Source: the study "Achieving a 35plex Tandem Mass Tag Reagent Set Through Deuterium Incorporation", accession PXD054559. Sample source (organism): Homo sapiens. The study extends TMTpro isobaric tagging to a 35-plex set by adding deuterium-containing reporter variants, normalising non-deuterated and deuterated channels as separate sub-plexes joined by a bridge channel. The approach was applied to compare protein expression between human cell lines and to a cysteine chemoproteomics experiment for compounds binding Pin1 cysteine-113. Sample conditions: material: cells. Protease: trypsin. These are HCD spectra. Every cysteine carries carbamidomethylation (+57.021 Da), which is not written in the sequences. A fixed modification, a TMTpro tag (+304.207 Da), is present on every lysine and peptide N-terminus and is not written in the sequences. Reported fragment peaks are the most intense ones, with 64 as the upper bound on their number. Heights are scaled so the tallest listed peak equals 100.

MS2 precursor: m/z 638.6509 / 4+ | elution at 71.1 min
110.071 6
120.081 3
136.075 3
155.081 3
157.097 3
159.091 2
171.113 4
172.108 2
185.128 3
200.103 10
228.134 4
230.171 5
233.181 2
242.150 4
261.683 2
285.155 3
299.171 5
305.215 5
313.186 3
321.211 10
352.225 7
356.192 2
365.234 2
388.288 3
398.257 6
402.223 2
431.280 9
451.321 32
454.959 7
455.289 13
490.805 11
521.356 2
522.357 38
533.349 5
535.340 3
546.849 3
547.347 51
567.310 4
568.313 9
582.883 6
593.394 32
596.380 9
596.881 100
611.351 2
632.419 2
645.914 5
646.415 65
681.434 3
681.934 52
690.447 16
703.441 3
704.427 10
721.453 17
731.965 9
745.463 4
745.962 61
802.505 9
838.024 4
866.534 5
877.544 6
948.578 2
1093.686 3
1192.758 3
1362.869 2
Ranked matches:
  KGDALVVAQLAGVQAAK, probability 0.99
Modifications: only the fixed ones
Theoretical neutral mass: 2550.5679 Da
Error: +2.6 ppm
Species: Homo sapiens
Precursor neutral mass: 2550.574 Da
Stretches of unproven order: K1-D3
Matched peaks:
157.097,int GV
171.113,int VA
172.108,int AQ-CO
185.128,int AL
200.103,int AQ
228.134,int VQ
242.150,int QL
261.683,y(2)^2
285.155,int GVQ
299.171,int VAQ
305.215,intact tag
313.186,int AQL
356.192,int AGVQ
451.321,y(1)
455.289,b(3)^2
490.805,b(4)^2
522.357,y(2)
547.347,b(5)^2
593.394,y(3)
596.881,b(6)^2
646.415,b(7)^2
681.934,b(8)^2
703.441,y(4)-H2O
704.427,y(4)-NH3
721.453,y(4)
745.962,b(9)^2
802.505,b(10)^2
838.024,b(11)^2
866.534,b(12)^2
877.544,y(6)
948.578,y(7)
1093.686,b(5)
1192.758,b(6)
1362.869,b(8)